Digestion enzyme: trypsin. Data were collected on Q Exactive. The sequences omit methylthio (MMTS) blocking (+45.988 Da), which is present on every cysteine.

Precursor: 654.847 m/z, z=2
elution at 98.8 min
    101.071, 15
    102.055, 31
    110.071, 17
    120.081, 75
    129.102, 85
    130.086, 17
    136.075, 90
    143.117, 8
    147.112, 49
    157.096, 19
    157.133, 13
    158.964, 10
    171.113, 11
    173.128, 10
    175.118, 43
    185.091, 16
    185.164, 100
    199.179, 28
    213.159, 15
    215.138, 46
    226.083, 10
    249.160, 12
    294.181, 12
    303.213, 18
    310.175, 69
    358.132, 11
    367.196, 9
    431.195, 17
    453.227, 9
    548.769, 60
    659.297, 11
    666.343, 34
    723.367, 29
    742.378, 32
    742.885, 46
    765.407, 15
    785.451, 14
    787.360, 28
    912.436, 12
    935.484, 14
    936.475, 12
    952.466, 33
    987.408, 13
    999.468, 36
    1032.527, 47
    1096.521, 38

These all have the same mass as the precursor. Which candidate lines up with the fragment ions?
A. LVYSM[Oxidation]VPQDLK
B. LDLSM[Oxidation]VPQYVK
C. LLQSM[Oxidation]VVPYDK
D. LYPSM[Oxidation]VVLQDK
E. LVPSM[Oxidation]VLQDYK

The answer is E. For the b and y ions, the match counts are 4 for A, 1 for B, 1 for C, 3 for D and 9 for E.

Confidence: confident, 99%
Matched peaks: y1 (147.112), y2 (310.175), y5 (666.343), y6 (765.407), y7 (912.436), y8 (999.468), y9 (1096.521), y9++ (548.769), b2 (213.159), y1-H2O (129.102), y1-NH3 (130.086), y8-CH4SO (935.484), y9-CH4SO (1032.527), a2 (185.164), int. VPSM[Oxidation] (431.195), imm. Q (101.071), imm. Y (136.075)